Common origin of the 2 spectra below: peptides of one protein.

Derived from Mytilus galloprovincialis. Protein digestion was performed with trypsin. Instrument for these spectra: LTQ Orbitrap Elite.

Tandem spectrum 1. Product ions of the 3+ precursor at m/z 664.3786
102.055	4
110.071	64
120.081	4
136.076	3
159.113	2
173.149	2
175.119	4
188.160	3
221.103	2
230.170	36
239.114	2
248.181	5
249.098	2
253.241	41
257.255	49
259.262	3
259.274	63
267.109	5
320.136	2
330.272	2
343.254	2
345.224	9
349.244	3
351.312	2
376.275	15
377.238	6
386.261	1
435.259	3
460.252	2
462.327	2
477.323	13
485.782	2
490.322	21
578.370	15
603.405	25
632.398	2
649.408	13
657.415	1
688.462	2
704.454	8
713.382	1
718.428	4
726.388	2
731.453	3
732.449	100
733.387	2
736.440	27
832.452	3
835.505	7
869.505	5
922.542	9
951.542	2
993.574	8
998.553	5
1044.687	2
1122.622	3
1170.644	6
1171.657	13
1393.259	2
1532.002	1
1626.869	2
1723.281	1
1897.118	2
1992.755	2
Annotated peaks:
376.275: y1 +K[+229.1629]
477.323: y2 +T
578.370: y3 +T
649.408: y4 +A
736.440: y5 +S
835.505: y6 +V
922.542: y7 +S
993.574: y8 +A
1122.622: y9 +E
377.238: b1 +[+229.1629]-F
490.322: b2 +L
603.405: b3 +L
732.449: b4 +E
869.505: b5 +H
435.259: b5++
998.553: b6 +E
718.428: y5-H2O
349.244: a1
462.327: a2
704.454: a4
239.114: internal EH-CO
249.098: internal EH-H2O
267.109: internal EH
102.055: E immonium
110.071: H immonium
120.081: F immonium
230.170: whole tag
Top candidate: [+229.1629]-FLLEHEASVSATTK[+229.1629] (prob. 0.99)

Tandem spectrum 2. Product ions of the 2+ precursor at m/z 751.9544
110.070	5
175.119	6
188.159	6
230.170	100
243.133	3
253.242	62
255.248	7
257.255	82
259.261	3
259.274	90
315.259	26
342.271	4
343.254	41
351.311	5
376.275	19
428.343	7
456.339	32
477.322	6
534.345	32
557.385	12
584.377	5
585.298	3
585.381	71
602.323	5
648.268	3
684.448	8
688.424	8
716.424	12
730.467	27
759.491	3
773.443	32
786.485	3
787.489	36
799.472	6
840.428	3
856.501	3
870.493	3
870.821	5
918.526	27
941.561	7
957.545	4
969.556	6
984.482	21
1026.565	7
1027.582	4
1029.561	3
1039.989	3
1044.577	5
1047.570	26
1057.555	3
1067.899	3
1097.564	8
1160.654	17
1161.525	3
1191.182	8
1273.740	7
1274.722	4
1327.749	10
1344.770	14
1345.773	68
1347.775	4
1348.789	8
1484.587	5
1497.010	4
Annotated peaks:
376.275: y1 +K[+229.1629]
477.322: y2 +T
534.345: y3 +G
730.467: y5 +PV
787.489: y6 +G
918.526: y7 +M
1047.570: y8 +E
1160.654: y9 +L
343.254: b1 +[+229.1629]-I
456.339: b2 +L
585.381: b3 +E
716.424: b4 +M
773.443: b5 +G
870.493: b6 +P
969.556: b7 +V
1029.561: y8-H2O
315.259: a1
428.343: a2
557.385: a3
688.424: a4
243.133: internal LE
230.170: whole tag
Top candidate: [+229.1629]-ILEMGPVGTK[+229.1629] (prob. 0.99)

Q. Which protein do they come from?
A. Ankyrin (MGAL_10B052103, A0A8B6H9A3).

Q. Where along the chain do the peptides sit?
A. FLLEHEASVSATTK (704-717), ILEMGPVGTK (1181-1190).

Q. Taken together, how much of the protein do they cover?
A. Coverage: 24 of 1193 residues, 2%.